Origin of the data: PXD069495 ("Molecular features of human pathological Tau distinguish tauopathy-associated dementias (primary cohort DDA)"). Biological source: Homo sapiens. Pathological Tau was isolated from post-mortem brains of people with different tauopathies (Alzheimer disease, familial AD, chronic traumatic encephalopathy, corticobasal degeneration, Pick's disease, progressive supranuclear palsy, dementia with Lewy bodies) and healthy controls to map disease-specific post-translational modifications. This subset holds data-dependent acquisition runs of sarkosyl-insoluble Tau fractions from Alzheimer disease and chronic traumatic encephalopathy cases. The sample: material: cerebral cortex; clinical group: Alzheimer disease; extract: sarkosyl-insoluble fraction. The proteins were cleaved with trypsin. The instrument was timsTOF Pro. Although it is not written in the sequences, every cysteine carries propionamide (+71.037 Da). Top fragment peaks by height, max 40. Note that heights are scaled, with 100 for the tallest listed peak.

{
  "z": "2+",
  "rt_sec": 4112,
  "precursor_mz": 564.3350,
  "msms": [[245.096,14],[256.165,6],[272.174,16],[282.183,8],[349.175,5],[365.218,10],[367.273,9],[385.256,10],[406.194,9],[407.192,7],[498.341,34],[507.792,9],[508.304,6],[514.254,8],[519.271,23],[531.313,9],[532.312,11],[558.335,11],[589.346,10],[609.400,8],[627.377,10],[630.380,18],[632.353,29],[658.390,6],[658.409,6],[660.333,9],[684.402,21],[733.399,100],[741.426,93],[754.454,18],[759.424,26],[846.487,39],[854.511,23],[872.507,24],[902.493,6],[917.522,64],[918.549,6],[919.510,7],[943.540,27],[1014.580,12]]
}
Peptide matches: {"LPAITILGCR": 0.99}
Elemental formula: C50H90N14O13S
Monoisotopic mass: 1126.6533 Da
Error: +1.9 ppm
Backbone bonds with an ion: 7 of 9
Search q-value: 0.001
Taxon: Homo sapiens
Termini: one end was not made by the enzyme
Residues whose order the peaks leave open: G8-R10
Matched peaks: 282.183: b3 | 406.194: y3 | 507.792: y9++ | 519.271: y4 | 609.400: b6 | 632.353: y5 | 733.399: y6 | 846.487: y7 | 917.522: y8 | 1014.580: y9